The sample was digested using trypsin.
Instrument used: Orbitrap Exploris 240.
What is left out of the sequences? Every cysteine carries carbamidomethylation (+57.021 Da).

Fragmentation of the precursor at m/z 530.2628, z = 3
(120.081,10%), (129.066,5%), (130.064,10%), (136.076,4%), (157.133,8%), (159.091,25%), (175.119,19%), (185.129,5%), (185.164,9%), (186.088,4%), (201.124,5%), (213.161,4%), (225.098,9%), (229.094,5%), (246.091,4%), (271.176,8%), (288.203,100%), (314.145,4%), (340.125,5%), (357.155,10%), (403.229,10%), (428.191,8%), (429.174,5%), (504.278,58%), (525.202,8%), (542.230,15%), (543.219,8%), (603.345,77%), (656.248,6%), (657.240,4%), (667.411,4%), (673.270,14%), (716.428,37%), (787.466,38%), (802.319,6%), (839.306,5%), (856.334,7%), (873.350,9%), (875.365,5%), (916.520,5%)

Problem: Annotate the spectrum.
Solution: {"y(1)+": 175.12, "y(2)+": 288.20, "y(3)+": 403.23, "y(4)+": 504.28, "y(5)+": 603.35, "y(6)+": 716.43, "y(7)+": 787.47, "b(2)+": 229.09, "b(3)+": 357.16, "b(4)+": 428.19, "b(5)+": 542.23, "b(6)+": 673.27, "b(7)+": 802.32, "b(8)+": 873.35, "y(2)-NH3+": 271.18, "b(3)-NH3+": 340.13, "b(5)-NH3+": 525.20, "b(6)-NH3+": 656.25, "int(AL-CO)": 157.13, "int(AL)": 185.13, "int(LV-CO)": 185.16, "int(AN)": 186.09, "int(VT)": 201.12, "int(LV)": 213.16, "int(NM)": 246.09, "int(NQA)": 314.15}

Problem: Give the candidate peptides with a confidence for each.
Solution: NNQANMQ(+0.98)ALVTDLR, secure, 98%

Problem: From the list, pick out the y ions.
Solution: y1, y2, y3, y4, y5, y6 and y7.